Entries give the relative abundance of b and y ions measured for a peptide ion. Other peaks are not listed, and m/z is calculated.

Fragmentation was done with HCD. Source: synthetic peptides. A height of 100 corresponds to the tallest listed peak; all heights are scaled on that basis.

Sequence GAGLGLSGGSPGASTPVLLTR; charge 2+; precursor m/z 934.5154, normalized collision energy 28
175.119 18 y1
186.087 7 b3
276.167 17 y2
299.171 14 b4
356.193 20 b5
389.251 19 y3
469.277 13 b6
502.335 12 y4
556.309 14 b7
613.330 9 b8
698.456 33 y6
757.384 23 b10
799.504 10 y7
886.536 16 y8
957.573 9 y9
1111.647 100 y11
1198.679 16 y12
1255.700 20 y13
1312.722 45 y14
1399.754 29 y15

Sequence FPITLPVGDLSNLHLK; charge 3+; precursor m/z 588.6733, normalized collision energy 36
147.113 13 y1
245.128 29 b2
260.197 21 y2
312.695 1 y5^2
356.211 7 y6^2
358.213 11 b3
397.256 52 y3
412.753 6 y7^2
459.260 27 b4
470.267 1 y8^2
498.777 4 y9^2
510.340 19 y4
548.311 4 y10^2
572.344 100 b5
596.838 42 y11^2
624.383 28 y5
653.380 6 y12^2
669.397 11 b6
711.415 98 y6
768.465 5 b7
824.499 32 y7
825.487 15 b8
939.526 14 y8
940.514 23 b9
996.547 90 y9
1095.616 19 y10
1192.668 27 y11
1305.753 1 y12

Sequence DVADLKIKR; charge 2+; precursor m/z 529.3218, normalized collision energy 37
175.119 59 y1
215.103 60 b2
272.700 6 y4^2
286.140 11 b3
303.214 15 y2
329.242 26 y5^2
386.756 13 y6^2
401.167 13 b4
416.298 39 y3
422.274 32 y7^2
471.808 11 y8^2
514.251 2 b5
544.393 51 y4
642.346 1 b6
657.477 68 y5
772.504 53 y6
843.541 100 y7

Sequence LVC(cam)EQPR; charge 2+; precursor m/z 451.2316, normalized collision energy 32
175.119 15 y1
213.160 13 b2
272.172 10 y2
345.155 12 y5^2
394.690 10 y6^2
400.230 12 y3
529.273 20 y4
689.304 100 y5
788.372 16 y6

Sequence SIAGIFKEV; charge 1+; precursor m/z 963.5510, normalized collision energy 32
201.123 18 b2
272.160 12 b3
329.182 100 b4
375.224 48 y3
442.266 26 b5
522.292 42 y4
589.334 9 b6
635.376 6 y5
692.398 8 y6
763.435 15 y7
846.472 57 b8

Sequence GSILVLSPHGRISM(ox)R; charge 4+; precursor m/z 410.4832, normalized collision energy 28
145.061 4 b2
175.119 6 y1
258.145 6 b3
291.489 3 y7^3
323.840 6 y8^3
352.850 4 y9^3
368.200 3 y6^2
371.229 1 b4
390.545 4 y10^3
423.568 4 y11^3
436.730 3 y7^2
461.263 2 y12^3
485.256 24 y8^2
522.270 2 y4
528.772 52 y9^2
585.314 100 y10^2
634.848 25 y11^2
659.385 3 b13^2
691.390 5 y12^2

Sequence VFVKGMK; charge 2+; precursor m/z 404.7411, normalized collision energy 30
147.113 93 y1
247.144 45 b2
278.153 9 y2
335.175 72 y3
355.207 39 y6^2
463.270 64 y4
562.338 100 y5
709.407 89 y6

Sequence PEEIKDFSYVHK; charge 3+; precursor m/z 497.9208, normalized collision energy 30
147.113 75 y1
227.103 56 b2
284.172 49 y2
356.145 63 b3
356.679 42 b6^2
383.240 24 y3
390.706 12 y6^2
430.213 22 b7^2
469.229 45 b4
546.303 24 y4
555.261 8 b9^2
568.809 23 y9^2
597.324 12 b5
633.330 100 y10^2
633.336 100 y5
673.325 13 b11^2
697.851 79 y11^2
712.351 8 b6
780.404 31 y6
895.431 41 y7
1208.583 12 b10